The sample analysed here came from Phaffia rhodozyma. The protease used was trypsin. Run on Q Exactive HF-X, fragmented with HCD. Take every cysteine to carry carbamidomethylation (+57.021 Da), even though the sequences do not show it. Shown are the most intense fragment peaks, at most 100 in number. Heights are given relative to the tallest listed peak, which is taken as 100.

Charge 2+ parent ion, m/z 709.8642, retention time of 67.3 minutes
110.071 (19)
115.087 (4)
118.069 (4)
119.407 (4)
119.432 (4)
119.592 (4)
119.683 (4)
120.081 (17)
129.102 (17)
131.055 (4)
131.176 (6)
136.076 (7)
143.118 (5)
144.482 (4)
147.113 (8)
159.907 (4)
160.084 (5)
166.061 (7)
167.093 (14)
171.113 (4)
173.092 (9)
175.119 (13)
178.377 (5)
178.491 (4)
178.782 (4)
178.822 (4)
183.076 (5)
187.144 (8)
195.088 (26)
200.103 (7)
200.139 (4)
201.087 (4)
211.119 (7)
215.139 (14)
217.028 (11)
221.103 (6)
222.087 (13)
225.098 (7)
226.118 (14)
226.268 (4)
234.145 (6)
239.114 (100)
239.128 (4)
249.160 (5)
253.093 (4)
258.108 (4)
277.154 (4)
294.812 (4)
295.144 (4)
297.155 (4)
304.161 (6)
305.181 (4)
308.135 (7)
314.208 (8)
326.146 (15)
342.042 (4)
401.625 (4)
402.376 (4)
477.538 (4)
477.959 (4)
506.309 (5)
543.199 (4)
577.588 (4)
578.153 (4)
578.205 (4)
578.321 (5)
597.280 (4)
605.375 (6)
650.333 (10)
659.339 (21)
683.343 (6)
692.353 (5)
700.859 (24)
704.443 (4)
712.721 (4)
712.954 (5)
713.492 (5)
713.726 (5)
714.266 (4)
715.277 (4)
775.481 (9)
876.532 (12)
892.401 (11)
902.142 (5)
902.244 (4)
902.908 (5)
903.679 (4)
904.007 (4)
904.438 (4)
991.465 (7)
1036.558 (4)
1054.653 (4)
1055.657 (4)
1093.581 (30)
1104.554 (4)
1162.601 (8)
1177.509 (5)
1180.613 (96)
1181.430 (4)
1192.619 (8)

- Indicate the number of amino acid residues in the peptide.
  13 residues in total.

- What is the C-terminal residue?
  Arginine [R].

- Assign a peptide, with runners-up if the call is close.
  THSGCTAVVAFLR (99%)

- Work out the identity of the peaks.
  110.071 = imm. H; 120.081 = imm. F; 143.118 = int(AV-28); 171.113 = int(AV); 173.092 = int(TA); 175.119 = y1; 211.119 = a2; 221.103 = b2-18; 225.098 = int(HS); 239.114 = b2; 308.135 = b3-18; 326.146 = b3; 506.309 = y4; 543.199 = b5; 605.375 = y5; 650.333 = y12-18^2; 659.339 = y12^2; 700.859 = prec-18^2; 704.443 = y6; 715.277 = b7; 775.481 = y7; 876.532 = y8; 1036.558 = y9; 1093.581 = y10; 1162.601 = y11-18; 1180.613 = y11

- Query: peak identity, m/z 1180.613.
  What appears at m/z 1180.613 is y11, namely the last 11 residues (SGCTAVVAFLR), charge 1+.

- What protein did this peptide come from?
  Protein phosphatase (A0A0F7STJ1), residues 218 to 230.

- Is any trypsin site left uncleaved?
  Missed cleavages: none.

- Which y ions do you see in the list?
  y1, y4, y5, y6, y7, y8, y9, y10, y11 and y12.